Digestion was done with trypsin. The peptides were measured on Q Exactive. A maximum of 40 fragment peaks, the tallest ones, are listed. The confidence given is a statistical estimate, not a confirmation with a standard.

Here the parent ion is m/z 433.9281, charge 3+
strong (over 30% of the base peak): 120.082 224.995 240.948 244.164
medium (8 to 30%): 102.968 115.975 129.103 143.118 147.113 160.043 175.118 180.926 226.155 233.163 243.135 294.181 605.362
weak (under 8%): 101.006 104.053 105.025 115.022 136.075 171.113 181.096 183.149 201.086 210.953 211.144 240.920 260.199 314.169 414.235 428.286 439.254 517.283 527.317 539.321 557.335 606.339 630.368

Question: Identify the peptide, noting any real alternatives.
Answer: MKVSALLEALPK - high

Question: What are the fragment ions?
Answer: imm M = 104.053; y1-H2O = 129.103; y1 = 147.113; y2-H2O = 226.155; y2 = 244.164; y4 = 428.286; b5 = 517.283; y5-H2O = 539.321; y5 = 557.335; b6 = 630.368

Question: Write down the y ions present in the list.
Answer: y1, y2, y4 and y5.

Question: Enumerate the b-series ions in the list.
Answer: b5 and b6.

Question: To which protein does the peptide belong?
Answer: Integration host factor (mihF, P71658), residues 55 to 66.